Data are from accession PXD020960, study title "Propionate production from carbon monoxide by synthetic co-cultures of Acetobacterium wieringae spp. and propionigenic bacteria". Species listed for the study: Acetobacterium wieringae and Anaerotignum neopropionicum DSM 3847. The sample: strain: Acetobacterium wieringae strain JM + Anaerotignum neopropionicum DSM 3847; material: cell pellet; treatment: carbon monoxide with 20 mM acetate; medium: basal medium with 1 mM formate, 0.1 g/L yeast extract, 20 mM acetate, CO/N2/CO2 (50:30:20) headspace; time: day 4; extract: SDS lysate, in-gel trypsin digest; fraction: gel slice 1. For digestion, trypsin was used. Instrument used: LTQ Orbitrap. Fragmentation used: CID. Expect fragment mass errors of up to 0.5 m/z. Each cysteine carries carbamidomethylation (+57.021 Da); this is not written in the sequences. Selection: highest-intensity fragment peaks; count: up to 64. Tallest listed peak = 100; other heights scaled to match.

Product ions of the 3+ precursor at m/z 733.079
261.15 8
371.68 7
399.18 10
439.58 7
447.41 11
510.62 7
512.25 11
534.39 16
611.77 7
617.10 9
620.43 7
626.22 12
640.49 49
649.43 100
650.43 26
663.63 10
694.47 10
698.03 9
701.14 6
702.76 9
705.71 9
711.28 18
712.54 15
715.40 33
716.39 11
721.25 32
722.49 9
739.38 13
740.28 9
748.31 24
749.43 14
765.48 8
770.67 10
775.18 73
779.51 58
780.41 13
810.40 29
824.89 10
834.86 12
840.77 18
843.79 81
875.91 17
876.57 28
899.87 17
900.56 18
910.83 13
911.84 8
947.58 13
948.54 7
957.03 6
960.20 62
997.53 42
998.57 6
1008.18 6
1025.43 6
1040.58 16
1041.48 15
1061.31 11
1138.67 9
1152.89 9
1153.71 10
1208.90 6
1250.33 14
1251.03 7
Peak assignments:
261.15,y3
447.41,y5
534.39,y6
649.43,y7
876.57,y9
947.58,y10
779.51,y16^2+
843.79,y17^2+
399.18,b4
512.25,b5
640.49,b6
739.38,b7
1251.03,b12
626.22,b12^2+
775.18,b15^2+
997.53,b20^2+
770.67,y16-H2O^2+
617.10,b12-H2O^2+
910.83,b18-H2O^2+
960.20,b19-H2O^2+
650.43,y7 iso1
948.54,y10 iso1
Putative peptide: GIDLIQVPTSLLAQVDSSVGGK (high, 99%)
Explained intensity: 56% | Stretches of unproven order: G1-L4, P8-L12, Q14-V15, S18-V19, G21-K22